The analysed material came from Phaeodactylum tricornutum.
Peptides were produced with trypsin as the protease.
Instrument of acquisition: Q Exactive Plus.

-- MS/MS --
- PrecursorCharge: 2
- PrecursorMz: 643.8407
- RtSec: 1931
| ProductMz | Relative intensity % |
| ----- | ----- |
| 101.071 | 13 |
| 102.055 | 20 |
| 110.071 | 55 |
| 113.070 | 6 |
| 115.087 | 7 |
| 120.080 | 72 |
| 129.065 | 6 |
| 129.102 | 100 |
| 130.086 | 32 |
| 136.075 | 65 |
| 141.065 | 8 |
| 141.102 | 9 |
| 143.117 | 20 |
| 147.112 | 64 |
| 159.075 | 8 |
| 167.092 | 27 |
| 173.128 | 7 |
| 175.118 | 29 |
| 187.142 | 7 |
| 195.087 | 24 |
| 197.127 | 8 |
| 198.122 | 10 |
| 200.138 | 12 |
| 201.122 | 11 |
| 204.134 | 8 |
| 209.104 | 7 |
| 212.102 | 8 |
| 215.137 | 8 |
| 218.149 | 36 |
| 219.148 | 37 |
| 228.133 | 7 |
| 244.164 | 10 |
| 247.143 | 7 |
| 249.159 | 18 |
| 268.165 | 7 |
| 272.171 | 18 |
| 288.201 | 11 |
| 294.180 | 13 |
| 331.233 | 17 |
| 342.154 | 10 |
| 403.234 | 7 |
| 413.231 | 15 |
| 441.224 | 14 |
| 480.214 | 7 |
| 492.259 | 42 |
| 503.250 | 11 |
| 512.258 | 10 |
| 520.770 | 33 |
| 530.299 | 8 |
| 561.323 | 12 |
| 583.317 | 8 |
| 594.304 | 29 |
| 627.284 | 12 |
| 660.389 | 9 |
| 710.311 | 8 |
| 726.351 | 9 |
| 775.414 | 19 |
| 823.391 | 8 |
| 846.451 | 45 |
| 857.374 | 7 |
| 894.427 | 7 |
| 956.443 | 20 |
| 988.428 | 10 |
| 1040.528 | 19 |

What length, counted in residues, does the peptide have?
The peptide is 12 residues long.

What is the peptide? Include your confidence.
  VFGHADVTELAK	99%

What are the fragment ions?
Imm-E 102.055; Imm-H 110.071; Imm-F 120.080; y1-18 129.102; y1-17 130.086; y1 147.112; int GH-28 167.092; int GH 195.087; y2-18 200.138; y2-17 201.122; int HA 209.104; y2 218.149; a2 219.148; b2 247.143; y3 331.233; int FGH 342.154; b4 441.224; y9^2 492.259; b5 512.258; y10^2 520.770; y5 561.323; y11^2 594.304; b6 627.284; y6 660.389; b7 726.351; y7 775.414; y8 846.451; b9 956.443; y10 1040.528

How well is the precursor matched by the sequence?
The error is +0.2 ppm relative to the theoretical m/z of 643.8406.

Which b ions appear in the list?
b2, b4, b5, b6, b7 and b9.

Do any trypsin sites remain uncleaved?
No.

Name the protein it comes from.
ornithine carbamoyltransferase (PHATRDRAFT_30514, B7GBF1), residues 145 to 156.